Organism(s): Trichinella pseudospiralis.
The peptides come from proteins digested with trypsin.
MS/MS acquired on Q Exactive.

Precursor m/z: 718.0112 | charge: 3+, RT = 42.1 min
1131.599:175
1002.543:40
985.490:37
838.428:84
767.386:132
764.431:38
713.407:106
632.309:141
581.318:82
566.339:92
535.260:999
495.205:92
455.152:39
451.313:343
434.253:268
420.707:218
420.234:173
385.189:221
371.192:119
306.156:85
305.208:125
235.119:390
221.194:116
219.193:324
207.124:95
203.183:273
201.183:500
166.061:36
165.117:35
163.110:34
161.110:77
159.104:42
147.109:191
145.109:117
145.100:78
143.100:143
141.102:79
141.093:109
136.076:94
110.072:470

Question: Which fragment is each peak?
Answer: 451.313 y1, 566.339 y2, 713.407 y3, 420.234 b1, 535.260 b2, 632.309 b3, 385.189 b4 2+, 420.707 b5 2+, 495.205 b6 2+, 207.124 int(PH-CO), 235.119 int(PH), 455.152 int(PHAC[Methylthio]), 110.072 imm(H), 136.076 imm(Y), 305.208 intact tag

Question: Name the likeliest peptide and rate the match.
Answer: [iTRAQ8plex]-DDPHAC[Methylthio]YSTVFDK[iTRAQ8plex] (confidence 0.99)

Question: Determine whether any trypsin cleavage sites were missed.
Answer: No.

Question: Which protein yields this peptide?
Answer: Albumin (ALB, P02769, Bos taurus), residues 387 to 399.